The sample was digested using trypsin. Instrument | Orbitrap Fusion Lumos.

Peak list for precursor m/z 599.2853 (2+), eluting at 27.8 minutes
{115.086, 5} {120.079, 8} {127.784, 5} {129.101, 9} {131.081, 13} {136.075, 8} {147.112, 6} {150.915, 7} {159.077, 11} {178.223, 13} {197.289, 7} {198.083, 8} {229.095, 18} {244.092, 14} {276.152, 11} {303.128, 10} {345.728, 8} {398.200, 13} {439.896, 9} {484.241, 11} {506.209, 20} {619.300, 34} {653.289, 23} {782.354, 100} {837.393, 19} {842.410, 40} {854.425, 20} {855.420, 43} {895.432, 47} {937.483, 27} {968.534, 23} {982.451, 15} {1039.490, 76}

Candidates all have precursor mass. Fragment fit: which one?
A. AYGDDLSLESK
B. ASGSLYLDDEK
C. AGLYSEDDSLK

B = ASGSLYLDDEK. Matched fragment ions of the b and y series: 1 for A, 9 for B and 1 for C.

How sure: 99%
Fragment assignments: 129.101 (y1-H2O), 131.081 (a2), 136.075 (immonium Y), 147.112 (y1), 159.077 (b2), 276.152 (y2), 303.128 (b4), 398.200 (b5-H2O), 506.209 (y4), 619.300 (y5), 782.354 (y6), 895.432 (y7), 1039.490 (y9)